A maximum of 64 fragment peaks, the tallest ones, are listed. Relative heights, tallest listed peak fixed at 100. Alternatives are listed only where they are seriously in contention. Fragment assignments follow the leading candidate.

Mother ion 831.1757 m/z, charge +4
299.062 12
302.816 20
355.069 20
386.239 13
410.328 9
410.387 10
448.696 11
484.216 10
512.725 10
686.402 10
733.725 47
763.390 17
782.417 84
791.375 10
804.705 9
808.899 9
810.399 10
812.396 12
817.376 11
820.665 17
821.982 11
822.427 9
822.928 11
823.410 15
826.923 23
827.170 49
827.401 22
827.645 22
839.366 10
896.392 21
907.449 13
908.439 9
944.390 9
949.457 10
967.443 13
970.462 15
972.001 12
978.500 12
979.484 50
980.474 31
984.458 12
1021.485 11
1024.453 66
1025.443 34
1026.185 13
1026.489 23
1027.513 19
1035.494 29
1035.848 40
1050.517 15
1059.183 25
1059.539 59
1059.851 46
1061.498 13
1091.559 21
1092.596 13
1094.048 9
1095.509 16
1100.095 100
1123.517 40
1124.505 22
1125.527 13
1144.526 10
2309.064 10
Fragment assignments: y4 (386.239), y22++ (1100.095), y22+++ (733.725), b7 (839.366), b8 +G (896.392), b8++ (448.696), b9 +A (967.443), b9++ (484.216), b10 +G (1024.453), b10++ (512.725), b11 +V (1123.517), b29+++ (979.484), b32+++ +PAA (1059.183), y22-NH3++ (1091.559), precursor-NH3++++ (826.923), precursor-NH3++++ M+1 (827.170)
Candidate: RSYETMAGAGVPFSANGRPLASGIRSSSQPAAK (60%)
Measured neutral mass: 3320.674 Da

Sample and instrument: organism=Mus musculus. Peptides were generated by digestion with trypsin. How were the spectra acquired? On Q Exactive HF-X, using HCD.